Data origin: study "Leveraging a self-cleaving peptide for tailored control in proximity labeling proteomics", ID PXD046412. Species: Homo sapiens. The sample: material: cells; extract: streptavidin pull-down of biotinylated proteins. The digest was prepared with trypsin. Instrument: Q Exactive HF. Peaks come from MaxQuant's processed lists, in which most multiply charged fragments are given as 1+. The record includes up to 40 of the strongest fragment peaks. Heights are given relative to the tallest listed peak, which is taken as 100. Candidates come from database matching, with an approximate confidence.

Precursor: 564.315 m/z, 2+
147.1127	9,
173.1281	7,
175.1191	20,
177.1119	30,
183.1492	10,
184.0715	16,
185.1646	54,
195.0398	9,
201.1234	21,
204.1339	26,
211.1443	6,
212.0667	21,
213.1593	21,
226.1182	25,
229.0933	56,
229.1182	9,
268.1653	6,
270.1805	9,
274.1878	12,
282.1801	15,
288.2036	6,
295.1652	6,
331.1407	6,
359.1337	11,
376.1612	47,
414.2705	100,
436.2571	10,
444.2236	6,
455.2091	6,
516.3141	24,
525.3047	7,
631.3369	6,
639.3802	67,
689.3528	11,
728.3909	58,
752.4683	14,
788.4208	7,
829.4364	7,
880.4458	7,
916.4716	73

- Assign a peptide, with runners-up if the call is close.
  NNFIPQPIGK
Posterior probability: 99%

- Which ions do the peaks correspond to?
  y1 at 147.1127 | IP-CO internal at 183.1492 | y2 at 204.1339 | IP internal at 211.1443 | b2-NH3 at 212.0667 | PQ internal at 226.1182 | b2 at 229.0933 | PIG internal at 268.1653 | b3-NH3 at 359.1337 | b3 at 376.1612 | y4 at 414.2705 | IPQP internal at 436.2571 | y5-NH3 at 525.3047 | y6 at 639.3802 | y7 at 752.4683

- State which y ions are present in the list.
  y1, y2, y4, y6 and y7.

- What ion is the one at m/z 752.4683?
  m/z 752.4683 is y7: the last 7 residues (IPQPIGK), charge 1+.